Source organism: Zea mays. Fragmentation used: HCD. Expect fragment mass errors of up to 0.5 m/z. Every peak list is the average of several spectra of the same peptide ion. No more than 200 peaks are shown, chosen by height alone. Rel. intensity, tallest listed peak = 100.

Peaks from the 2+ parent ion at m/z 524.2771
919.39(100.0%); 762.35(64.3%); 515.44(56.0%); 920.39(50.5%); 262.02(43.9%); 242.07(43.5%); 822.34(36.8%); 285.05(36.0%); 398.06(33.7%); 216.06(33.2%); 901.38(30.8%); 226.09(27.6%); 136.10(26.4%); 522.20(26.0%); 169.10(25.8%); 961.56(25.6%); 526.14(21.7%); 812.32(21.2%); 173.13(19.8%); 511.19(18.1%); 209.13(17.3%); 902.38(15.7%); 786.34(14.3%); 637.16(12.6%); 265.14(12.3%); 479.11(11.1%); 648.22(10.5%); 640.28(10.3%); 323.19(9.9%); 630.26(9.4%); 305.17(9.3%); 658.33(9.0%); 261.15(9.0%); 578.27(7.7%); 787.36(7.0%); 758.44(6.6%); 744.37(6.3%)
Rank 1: KPGQDLFDK - near certain
Calculated monoisotopic mass: 1046.5397 Da; Explained intensity: 48%; Stretches of unproven order: G3-Q4, L6-F7
Peak assignments: 209.13 -> b2-NH3 | 226.09 -> b2 | 262.02 -> y2 | 265.14 -> b3-H2O | 515.44 -> prec-H2O++ | 522.20 -> y4 | 637.16 -> y5 | 758.44 -> a7 | 786.34 -> b7 | 787.36 -> b7 13C | 822.34 -> y7 | 901.38 -> b8 | 919.39 -> y8 | 920.39 -> y8 13C